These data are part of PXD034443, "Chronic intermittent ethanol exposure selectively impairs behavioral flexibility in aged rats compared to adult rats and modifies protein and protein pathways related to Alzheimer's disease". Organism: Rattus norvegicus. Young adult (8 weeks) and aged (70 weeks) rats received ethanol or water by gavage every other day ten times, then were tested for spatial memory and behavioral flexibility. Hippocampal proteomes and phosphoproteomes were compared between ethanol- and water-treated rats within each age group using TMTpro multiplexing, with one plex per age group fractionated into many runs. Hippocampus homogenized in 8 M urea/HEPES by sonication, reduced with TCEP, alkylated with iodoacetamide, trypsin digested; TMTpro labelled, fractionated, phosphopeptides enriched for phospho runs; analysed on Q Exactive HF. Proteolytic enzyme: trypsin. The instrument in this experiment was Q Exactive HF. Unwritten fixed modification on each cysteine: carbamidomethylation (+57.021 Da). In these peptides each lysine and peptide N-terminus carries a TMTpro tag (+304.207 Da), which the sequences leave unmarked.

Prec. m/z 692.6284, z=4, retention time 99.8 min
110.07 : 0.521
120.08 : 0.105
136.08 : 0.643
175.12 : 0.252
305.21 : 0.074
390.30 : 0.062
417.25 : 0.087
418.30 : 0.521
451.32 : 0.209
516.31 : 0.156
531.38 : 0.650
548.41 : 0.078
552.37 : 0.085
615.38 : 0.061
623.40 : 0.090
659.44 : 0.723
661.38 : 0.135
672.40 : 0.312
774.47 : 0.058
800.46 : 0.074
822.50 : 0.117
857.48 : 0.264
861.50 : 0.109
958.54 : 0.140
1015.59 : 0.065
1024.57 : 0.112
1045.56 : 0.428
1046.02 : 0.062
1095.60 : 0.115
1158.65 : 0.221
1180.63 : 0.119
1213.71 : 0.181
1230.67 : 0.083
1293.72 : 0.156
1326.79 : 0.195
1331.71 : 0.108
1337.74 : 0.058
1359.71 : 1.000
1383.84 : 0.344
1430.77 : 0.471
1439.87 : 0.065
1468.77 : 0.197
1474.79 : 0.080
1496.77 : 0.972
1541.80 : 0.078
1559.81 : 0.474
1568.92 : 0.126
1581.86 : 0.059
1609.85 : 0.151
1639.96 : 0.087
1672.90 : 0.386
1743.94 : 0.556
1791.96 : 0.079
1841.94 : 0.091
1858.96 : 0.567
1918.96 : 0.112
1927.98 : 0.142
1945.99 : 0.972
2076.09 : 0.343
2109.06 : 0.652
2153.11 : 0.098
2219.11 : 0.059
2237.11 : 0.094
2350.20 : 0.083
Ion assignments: none made
Assignment: unknown
Precursor neutral mass: 2766.484 Da